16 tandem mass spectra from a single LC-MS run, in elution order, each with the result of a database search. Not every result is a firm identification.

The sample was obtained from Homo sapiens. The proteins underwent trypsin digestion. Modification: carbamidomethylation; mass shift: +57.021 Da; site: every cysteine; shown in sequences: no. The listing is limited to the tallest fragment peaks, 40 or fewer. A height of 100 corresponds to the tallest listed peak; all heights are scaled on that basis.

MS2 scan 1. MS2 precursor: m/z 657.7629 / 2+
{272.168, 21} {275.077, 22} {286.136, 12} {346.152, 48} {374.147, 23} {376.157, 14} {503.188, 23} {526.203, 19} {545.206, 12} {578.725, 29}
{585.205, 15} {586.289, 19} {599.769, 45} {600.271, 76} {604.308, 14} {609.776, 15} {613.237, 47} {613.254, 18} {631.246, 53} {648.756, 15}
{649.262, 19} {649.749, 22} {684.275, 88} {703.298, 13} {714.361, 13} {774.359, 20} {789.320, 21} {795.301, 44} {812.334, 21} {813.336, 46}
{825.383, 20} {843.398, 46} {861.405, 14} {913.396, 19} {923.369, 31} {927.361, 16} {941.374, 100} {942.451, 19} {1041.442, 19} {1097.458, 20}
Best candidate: CGGVEQASSS(ph)PR, probability 90%; or CGGVEQASS(ph)SPR, probability 5%
Same sequence; the site is what is uncertain.
Calculated mass: 1313.5071 Da; Observed mass: 1313.511 Da
Ions assigned for the leading candidate: 272.168 is y2, 275.077 is b3, 346.152 is a4, 374.147 is b4, 503.188 is b5, 526.203 is y4, 586.289 is y6-98, 613.237 is y5, 631.246 is b6, 648.756 is p-18^2, 649.262 is p-18^2 isotope, 684.275 is y6, 714.361 is y7-98, 789.320 is b8, 795.301 is y7-17, 812.334 is y7, 843.398 is y8-98, 923.369 is y8-18, 941.374 is y8, 942.451 is y9-98, 1097.458 is y10

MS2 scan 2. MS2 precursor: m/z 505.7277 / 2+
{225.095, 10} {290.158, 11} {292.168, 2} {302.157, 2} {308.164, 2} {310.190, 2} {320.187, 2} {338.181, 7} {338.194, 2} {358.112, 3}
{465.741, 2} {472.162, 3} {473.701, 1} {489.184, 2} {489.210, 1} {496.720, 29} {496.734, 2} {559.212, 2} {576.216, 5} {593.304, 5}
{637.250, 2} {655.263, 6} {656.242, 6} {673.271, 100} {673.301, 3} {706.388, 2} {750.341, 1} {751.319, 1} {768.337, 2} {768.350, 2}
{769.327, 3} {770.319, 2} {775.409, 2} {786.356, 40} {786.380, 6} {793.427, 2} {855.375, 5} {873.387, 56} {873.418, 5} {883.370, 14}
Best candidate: HSLPSAY(ph)R, probability 99%
Calculated mass: 1009.4382 Da; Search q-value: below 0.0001; Observed mass: 1009.441 Da
Ions assigned: 225.095 is b2, 310.190 is a3, 338.181 is b3, 472.162 is y3-17, 489.184 is y3, 496.720 is p-18^2, 576.216 is y4, 593.304 is b6, 655.263 is y5-18, 656.242 is y5-17, 673.271 is y5, 768.350 is y6-18, 769.327 is y6-17, 786.356 is y6, 855.375 is y7-18, 873.387 is y7

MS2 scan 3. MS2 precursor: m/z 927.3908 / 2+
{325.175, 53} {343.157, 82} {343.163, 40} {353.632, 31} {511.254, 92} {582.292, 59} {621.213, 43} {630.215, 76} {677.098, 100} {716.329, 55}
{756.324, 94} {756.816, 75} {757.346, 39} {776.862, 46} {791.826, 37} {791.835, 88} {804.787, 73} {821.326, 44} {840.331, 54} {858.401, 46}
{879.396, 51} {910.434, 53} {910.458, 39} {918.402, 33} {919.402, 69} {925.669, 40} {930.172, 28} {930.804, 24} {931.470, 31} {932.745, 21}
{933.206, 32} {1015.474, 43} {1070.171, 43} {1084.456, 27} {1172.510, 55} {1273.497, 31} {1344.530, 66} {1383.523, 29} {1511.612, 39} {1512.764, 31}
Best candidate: SPSAPAATSSASSSTSSY(ph)K, probability 75%
Observed mass: 1852.767 Da
Ions assigned: 343.163 is b4, 511.254 is b6, 582.292 is b7, 756.324 is y15^2, 791.835 is y16^2, 910.434 is b11-18, 1015.474 is b12

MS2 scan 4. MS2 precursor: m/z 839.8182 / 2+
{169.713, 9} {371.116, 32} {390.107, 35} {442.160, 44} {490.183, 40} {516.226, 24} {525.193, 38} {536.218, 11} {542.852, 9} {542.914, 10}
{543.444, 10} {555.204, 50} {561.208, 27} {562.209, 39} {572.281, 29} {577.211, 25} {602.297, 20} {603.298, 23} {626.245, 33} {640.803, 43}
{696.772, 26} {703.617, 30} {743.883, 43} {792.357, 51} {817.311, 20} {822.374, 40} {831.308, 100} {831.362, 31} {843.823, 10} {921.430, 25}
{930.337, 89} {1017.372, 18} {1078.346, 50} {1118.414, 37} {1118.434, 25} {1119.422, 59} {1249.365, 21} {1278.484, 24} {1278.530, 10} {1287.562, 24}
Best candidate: TADDSATSDY(ph)CPAPK, probability 90%
Calculated mass: 1677.6229 Da; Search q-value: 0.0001; Observed mass: 1677.622 Da
Ions assigned: 490.183 is b5, 561.208 is b6, 572.281 is y5, 831.308 is p-17^2, 930.337 is y7, 1017.372 is y8, 1118.414 is y9, 1249.365 is b11-18

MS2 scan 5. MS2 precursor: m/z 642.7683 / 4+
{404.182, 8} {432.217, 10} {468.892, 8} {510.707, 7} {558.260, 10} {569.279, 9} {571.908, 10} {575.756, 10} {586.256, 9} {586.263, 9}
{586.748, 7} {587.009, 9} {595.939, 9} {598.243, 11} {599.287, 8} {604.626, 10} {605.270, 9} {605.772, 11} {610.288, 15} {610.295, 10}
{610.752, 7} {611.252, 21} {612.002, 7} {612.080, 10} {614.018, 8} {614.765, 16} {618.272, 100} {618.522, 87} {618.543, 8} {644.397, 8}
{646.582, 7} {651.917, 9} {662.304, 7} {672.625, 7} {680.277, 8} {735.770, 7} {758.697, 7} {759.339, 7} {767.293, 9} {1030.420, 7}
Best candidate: AGSEKDDDS(ph)FNLHNSNSTHQER, probability 30%; or AGS(ph)EKDDDSFNLHNSNSTHQER, probability 15%; or AGSEKDDDSFNLHNSNS(ph)THQER, probability 5%
Same sequence; the site is what is uncertain.
Observed mass: 2567.044 Da
Ions assigned for the leading candidate: 432.217 is y3, 569.279 is y4, 605.270 is y10^2, 605.772 is y10^2 isotope, 610.752 is y20^4, 618.272 is p-98^4, 618.522 is p-98^4 isotope

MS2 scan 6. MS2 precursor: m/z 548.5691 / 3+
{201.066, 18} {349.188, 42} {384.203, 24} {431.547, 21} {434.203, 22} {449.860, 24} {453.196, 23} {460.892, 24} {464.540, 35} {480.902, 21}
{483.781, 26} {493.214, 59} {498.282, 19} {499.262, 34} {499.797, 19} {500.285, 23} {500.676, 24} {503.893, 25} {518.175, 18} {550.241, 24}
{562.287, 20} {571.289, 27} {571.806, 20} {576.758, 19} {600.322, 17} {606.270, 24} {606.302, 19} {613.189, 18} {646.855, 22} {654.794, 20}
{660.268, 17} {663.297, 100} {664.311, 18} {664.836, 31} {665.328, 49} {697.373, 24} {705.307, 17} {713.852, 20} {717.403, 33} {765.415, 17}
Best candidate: GCTSSSSLS(ph)PPRGDR, probability 50%; or GCTS(ph)SSSLSPPRGDR, probability 10%; or GCTSS(ph)SSLSPPRGDR, probability 10%; or GCTSSS(ph)SLSPPRGDR, probability 10%
Same sequence; the site is what is uncertain.
Observed mass: 1642.685 Da
Ions assigned for the leading candidate: 349.188 is y6^2, 600.322 is y5, 654.794 is y12-17^2, 663.297 is y12^2, 664.836 is y13-98^2, 697.373 is y6, 705.307 is y13-17^2

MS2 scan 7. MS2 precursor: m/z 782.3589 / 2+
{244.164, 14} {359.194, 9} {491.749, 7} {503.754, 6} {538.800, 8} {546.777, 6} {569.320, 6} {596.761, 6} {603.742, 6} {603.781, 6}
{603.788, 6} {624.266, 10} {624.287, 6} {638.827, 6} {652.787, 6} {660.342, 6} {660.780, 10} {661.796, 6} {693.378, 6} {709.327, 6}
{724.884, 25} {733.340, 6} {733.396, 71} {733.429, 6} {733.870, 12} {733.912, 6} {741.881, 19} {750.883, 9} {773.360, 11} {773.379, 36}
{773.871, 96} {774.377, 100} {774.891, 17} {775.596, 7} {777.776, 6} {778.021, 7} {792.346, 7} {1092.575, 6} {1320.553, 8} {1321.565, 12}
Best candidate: LEDHEY(ph)KPLDPK, probability 99%
Calculated mass: 1562.7018 Da; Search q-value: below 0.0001; Observed mass: 1562.703 Da
Ions assigned: 244.164 is y2, 359.194 is y3, 569.320 is y5, 603.781 is y9^2, 624.266 is b5, 652.787 is y10-17^2, 660.780 is b10^2, 773.360 is p-18^2, 1320.553 is b10, 1321.565 is y10

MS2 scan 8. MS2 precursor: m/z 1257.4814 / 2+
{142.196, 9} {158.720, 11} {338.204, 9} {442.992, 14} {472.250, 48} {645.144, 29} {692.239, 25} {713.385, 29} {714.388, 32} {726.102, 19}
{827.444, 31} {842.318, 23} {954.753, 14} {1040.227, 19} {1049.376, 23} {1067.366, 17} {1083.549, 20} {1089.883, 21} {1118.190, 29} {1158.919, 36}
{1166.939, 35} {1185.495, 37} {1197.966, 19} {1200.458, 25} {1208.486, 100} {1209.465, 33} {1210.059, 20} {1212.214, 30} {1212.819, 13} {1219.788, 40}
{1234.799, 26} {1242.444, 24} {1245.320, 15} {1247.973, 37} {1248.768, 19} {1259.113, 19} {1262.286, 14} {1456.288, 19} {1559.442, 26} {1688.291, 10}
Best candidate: KQSQIQNQQGEDSGS(ph)DPEDTY(ph), probability 35%; or KQSQIQNQQGEDS(ph)GSDPEDTY(ph), probability 25%; or KQSQIQNQQGEDS(ph)GS(ph)DPEDTY, probability 10%; or KQSQIQNQQGEDS(ph)GSDPEDT(ph)Y, probability 5%
Same sequence; the site is what is uncertain.
Observed mass: 2512.948 Da
Ions assigned for the leading candidate: 472.250 is b4, 713.385 is b6, 1083.549 is b9, 1208.486 is p-98^2, 1245.320 is y10, 1559.442 is y13

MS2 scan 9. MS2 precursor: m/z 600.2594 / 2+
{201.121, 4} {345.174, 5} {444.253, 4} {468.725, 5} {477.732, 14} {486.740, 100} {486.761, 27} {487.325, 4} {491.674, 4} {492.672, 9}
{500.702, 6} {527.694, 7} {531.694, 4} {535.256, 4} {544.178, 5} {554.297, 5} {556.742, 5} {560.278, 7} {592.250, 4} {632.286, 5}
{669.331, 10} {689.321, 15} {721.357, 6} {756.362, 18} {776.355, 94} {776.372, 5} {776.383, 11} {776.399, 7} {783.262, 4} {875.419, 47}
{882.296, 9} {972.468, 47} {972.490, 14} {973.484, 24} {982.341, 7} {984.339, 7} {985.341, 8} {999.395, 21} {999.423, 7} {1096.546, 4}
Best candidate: SLY(ph)SDHELR, probability 90%
Calculated mass: 1198.5020 Da; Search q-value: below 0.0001; Observed mass: 1198.504 Da
Ions assigned: 201.121 is b2, 554.297 is y4, 556.742 is y8^2, 669.331 is y5, 756.362 is y6, 783.262 is b6, 999.395 is y7
Another precursor seems to contribute: DLPVSEQQER (2+), giving 560.278 is y4, 689.321 is y5, 776.355 is y6, 875.419 is y7, 972.468 is y8

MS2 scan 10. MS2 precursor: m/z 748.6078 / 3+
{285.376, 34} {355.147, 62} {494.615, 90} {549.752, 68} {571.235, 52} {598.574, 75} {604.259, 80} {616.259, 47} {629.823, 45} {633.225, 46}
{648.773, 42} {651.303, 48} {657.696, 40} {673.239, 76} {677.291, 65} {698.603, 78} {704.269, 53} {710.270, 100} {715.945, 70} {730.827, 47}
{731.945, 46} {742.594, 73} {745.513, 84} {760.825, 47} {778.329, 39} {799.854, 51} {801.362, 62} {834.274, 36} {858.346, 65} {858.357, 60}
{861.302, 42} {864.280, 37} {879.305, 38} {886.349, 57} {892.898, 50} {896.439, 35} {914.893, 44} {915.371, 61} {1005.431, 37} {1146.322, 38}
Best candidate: Y(ph)GDGGSS(ph)FQSTTGHCVHMR, probability 25%; or Y(ph)GDGGS(ph)SFQSTTGHCVHMR, probability 20%
Same sequence; the site is what is uncertain.
Observed mass: 2242.802 Da
Ions assigned for the leading candidate: 549.752 is y9^2, 648.773 is y11-17^2, 715.945 is p-98^3, 730.827 is y12^2, 742.594 is p-18^3, 886.349 is y15^2, 1146.322 is b10

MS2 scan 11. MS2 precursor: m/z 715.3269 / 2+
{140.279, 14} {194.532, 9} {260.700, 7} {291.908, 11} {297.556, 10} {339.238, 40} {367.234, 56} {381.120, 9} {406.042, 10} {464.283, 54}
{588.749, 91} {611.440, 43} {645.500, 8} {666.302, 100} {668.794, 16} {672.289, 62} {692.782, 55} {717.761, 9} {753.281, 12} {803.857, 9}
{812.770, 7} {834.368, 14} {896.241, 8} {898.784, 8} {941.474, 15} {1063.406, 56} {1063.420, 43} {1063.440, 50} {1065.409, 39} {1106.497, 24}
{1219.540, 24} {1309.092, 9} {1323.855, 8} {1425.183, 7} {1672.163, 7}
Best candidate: VPGLPM(ox)SDQY(ph)VK, probability 85%
Calculated mass: 1428.6360 Da; Observed mass: 1428.639 Da
Ions assigned: 339.238 is a4, 367.234 is b4, 464.283 is b5, 588.749 is y9^2, 1063.420 is y8, 1219.540 is b11-64

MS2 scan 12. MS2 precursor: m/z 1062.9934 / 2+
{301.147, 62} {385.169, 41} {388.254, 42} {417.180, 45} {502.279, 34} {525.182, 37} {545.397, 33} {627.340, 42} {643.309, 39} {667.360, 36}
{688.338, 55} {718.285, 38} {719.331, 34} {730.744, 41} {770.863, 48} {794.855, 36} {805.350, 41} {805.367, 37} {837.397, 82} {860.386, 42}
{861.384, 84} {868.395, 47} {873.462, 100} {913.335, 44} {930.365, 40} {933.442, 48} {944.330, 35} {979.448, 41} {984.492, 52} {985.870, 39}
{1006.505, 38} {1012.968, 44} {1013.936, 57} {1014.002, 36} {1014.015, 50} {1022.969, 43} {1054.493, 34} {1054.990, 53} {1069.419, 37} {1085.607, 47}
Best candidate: YPTEGISHVTS(ph)PSSDVIQK, probability 35%; or YPTEGISHVT(ph)SPSSDVIQK, probability 15%; or YPTEGIS(ph)HVTSPSSDVIQK, probability 10%; or LAERSEVAAGGGS(ph)WDDRLR, probability 5%
Observed mass: 2123.972 Da
Ions assigned for the leading candidate: 388.254 is y3, 643.309 is b6-18, 770.863 is b15-98^2, 873.462 is y8, 984.492 is b9, 1014.002 is p-98^2, 1054.493 is p-17^2, 1054.990 is p-17^2 isotope

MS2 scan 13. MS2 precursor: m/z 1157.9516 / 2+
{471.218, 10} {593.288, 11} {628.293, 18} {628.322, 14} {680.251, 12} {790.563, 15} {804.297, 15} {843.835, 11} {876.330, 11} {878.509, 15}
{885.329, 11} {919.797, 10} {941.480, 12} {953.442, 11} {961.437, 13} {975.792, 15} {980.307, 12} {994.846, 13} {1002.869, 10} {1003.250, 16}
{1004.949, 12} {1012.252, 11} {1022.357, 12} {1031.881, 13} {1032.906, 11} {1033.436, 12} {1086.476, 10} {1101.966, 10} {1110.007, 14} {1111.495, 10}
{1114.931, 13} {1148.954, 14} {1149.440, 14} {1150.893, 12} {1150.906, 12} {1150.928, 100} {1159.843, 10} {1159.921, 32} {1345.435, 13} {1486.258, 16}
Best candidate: GPVSGTEPEPVY(ph)SMEAADY(ph)R, probability 50%
Observed mass: 2313.889 Da
Ions assigned: 628.293 is b7, 804.297 is y6, 1022.357 is y8, 1148.954 is p-18^2, 1149.440 is p-17^2

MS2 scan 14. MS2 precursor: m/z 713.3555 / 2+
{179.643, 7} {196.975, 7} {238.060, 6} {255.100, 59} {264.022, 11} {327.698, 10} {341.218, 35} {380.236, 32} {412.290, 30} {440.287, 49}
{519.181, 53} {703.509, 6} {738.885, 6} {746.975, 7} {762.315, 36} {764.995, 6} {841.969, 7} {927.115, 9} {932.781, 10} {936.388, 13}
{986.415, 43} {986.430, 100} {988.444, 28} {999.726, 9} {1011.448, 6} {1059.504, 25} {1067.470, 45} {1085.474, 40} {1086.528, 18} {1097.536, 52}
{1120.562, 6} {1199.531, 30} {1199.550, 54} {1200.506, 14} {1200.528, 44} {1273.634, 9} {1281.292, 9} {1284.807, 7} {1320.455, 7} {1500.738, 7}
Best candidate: ILNVPQELY(ph)EK, probability 90%
Calculated mass: 1424.6952 Da; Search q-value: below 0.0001; Observed mass: 1424.696 Da
Ions assigned: 341.218 is b3, 412.290 is a4, 440.287 is b4, 519.181 is y3, 986.430 is y7, 1067.470 is y8-18, 1085.474 is y8, 1199.531 is y9, 1200.528 is y9 isotope

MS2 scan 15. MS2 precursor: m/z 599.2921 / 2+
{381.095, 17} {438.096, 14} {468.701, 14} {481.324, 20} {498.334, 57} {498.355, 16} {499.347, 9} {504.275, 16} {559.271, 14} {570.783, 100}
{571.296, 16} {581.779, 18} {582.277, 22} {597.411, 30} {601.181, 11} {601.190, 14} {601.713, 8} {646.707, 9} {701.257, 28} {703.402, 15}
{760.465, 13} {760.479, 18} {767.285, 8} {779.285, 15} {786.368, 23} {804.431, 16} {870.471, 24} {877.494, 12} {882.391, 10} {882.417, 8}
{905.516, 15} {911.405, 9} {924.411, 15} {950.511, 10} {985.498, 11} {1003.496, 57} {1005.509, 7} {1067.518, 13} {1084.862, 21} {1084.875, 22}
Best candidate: GHY(ph)YVPLLR, probability 95%; or GHYY(ph)VPLLR, probability 5%
Same sequence; the site is what is uncertain.
Calculated mass: 1196.5743 Da; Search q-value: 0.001; Observed mass: 1196.570 Da
Ions assigned for the leading candidate: 498.334 is y4, 570.783 is y8^2, 597.411 is y5, 601.181 is b4, 760.465 is y6, 779.285 is b6-18, 1003.496 is y7

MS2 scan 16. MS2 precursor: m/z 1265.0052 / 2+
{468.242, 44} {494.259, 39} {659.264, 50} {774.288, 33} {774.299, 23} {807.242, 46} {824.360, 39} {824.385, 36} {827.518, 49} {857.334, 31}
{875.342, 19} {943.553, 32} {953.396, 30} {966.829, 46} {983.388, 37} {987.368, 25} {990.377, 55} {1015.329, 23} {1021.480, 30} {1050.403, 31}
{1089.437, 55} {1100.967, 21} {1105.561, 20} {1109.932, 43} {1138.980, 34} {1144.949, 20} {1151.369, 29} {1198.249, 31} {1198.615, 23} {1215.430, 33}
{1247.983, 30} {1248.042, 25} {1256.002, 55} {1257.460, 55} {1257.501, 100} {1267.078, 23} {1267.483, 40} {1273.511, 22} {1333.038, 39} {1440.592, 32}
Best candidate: NQDATEDTDVQNMNEY(ph)LSSFK, probability 80%; or NQDATEDTDVQNMNEYLS(ph)SFK, probability 5%
Same sequence; the site is what is uncertain.
Observed mass: 2527.996 Da
Ions assigned for the leading candidate: 468.242 is y4, 659.264 is b6, 774.288 is b7, 824.360 is y6, 857.334 is b8-18, 875.342 is b8, 953.396 is y7, 990.377 is b9, 1050.403 is y8-17, 1089.437 is b10, 1256.002 is p-18^2, 1440.592 is y11